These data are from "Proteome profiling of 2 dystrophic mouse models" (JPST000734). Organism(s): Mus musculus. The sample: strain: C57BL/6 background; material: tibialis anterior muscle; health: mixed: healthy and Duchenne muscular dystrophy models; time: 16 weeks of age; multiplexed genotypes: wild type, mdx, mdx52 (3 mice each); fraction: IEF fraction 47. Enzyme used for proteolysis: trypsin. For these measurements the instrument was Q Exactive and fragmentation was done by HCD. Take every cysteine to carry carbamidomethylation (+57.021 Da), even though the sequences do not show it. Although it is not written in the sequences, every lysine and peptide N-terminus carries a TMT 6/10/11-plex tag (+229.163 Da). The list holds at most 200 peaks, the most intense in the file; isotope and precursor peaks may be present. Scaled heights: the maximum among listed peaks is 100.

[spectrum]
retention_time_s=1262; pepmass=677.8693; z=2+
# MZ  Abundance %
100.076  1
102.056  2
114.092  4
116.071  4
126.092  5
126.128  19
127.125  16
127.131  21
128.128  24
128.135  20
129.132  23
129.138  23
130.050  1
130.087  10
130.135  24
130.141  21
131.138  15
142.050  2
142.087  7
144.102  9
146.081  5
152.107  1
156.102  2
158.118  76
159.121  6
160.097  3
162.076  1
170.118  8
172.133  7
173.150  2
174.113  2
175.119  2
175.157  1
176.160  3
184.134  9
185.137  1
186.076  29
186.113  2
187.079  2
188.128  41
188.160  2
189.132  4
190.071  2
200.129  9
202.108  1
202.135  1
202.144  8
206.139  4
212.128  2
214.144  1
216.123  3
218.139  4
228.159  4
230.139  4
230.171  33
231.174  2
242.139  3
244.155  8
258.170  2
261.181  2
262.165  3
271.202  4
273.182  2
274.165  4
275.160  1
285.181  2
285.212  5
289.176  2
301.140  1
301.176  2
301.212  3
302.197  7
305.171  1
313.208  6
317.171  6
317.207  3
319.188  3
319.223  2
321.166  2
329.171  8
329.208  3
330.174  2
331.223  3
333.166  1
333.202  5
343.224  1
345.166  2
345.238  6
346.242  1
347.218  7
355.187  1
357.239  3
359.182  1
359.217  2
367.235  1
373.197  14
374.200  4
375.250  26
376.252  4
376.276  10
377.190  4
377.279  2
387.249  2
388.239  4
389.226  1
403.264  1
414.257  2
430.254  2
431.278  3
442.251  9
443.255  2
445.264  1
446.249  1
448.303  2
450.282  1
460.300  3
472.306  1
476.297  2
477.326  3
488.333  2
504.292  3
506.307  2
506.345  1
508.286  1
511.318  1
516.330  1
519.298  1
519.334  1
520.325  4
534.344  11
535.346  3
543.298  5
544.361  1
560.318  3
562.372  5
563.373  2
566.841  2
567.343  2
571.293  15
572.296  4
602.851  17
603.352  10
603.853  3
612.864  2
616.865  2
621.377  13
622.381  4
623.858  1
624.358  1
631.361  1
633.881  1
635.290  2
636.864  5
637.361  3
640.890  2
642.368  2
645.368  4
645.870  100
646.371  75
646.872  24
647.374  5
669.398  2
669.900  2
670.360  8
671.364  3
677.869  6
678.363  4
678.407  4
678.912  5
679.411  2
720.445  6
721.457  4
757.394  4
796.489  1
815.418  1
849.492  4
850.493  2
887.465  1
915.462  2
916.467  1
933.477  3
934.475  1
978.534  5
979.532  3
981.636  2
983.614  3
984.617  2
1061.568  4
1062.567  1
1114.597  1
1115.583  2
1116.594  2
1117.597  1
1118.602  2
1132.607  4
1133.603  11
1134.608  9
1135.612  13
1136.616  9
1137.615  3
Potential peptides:
1) M[+15.9949]EEVSGTK 0.90
Mods: oxidation on M1; Elemental formula: C51[13C]8H101N11[15N]2O20S; Calculated monoisotopic mass: 1353.7216 Da; Precursor mass error: +1.8 ppm; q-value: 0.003; Organism: Mus musculus; Measured neutral mass: 1353.724 Da; Residues whose order the peaks leave open: none
Peaks accounted for:
mz,ion
376.276,y1
477.326,y2
534.344,y3
621.377,y4
720.445,y5
849.492,y6
978.534,y7
635.290,b3
460.300,y2-NH3
516.330,y3-H2O
442.251,b2-CH4SO
571.293,b3-CH4SO
670.360,b4-CH4SO
757.394,b5-CH4SO
915.462,b7-CH4SO
645.870,p-CH4SO(2+)
677.869,p(2+)
102.056,imm(E)
230.171,intact tag
126.128,tag reporter
127.125,tag reporter
127.131,tag reporter
128.128,tag reporter
128.135,tag reporter
129.132,tag reporter
129.138,tag reporter
130.135,tag reporter
130.141,tag reporter
131.138,tag reporter
231.174,intact tag 13C
377.279,y1 13C
443.255,b2-CH4SO 13C
535.346,y3 13C
572.296,b3-CH4SO 13C
622.381,y4 13C
646.371,p-CH4SO(2+) 13C
646.872,p-CH4SO(2+) 13C2
647.374,p-CH4SO(2+) 13C3
671.364,b4-CH4SO 13C
850.493,y6 13C
916.467,b7-CH4SO 13C
979.532,y7 13C